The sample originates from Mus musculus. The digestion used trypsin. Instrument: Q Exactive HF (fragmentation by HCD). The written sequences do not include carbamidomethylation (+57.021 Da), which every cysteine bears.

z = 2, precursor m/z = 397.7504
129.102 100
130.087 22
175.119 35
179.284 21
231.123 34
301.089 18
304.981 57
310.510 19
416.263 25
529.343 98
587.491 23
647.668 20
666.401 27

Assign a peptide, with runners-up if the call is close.
KHLGLAR (confident, 99%)

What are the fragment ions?
y1 175.12, y4 416.26, y5 529.34, y6 666.40

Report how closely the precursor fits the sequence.
The calculated m/z is 397.7534, so the error is -7.6 ppm.

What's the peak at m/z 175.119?
Peak m/z 175.119 -> y1: the last residue (R), charge 1+.